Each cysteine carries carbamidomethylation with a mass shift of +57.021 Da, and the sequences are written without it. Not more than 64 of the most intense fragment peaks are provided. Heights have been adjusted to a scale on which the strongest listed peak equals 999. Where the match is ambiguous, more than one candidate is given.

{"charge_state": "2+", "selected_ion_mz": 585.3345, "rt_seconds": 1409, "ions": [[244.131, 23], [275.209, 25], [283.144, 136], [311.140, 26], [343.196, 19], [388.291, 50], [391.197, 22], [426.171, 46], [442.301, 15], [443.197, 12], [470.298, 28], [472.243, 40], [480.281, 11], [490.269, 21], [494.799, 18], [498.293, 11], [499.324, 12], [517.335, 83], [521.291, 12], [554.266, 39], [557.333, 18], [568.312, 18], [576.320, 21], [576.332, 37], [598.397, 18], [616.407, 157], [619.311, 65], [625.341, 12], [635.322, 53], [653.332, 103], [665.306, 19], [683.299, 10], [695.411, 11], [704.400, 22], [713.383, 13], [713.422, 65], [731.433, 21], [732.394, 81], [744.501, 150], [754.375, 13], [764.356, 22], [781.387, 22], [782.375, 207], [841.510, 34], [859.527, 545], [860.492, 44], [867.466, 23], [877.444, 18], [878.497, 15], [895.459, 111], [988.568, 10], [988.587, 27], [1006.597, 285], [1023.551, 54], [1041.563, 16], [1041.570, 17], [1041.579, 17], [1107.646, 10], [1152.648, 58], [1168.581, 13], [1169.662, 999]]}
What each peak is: 244.13 -> int(DK), 275.21 -> y2, 283.14 -> a2, 311.14 -> b2, 343.20 -> int(DKV), 388.29 -> y3, 391.20 -> int(FDK), 426.17 -> b3, 470.30 -> int(KVEI), 472.24 -> int(DKVE), 490.27 -> int(FDKV), 494.80 -> y8-H2O²⁺, 499.32 -> y4-H2O, 517.34 -> y4, 554.27 -> b4, 576.33 -> prec-H2O²⁺, 598.40 -> y5-H2O, 616.41 -> y5, 625.34 -> a5, 635.32 -> b5-H2O, 653.33 -> b5, 744.50 -> y6, 754.38 -> a6, 764.36 -> b6-H2O, 782.38 -> b6, 841.51 -> y7-H2O, 859.53 -> y7, 867.47 -> a7, 877.44 -> b7-H2O, 895.46 -> b7, 988.59 -> y8-H2O, 1006.60 -> y8, 1023.55 -> b8, 1169.66 -> prec
Peptide: YFDKVEIKK 99%
PTMs: none | Molecular formula: C56H88N12O15 | Precursor mass error: +4.5 ppm | Cleavages seen: 8 of 8 | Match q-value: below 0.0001

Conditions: The sample comes from Chryseobacterium nematophagum. Experimental condition: material: culture supernatant (secreted proteins); time: overnight culture; extract: TCA precipitation. Proteolysis was carried out with trypsin. Acquisition instrument: timsTOF HT.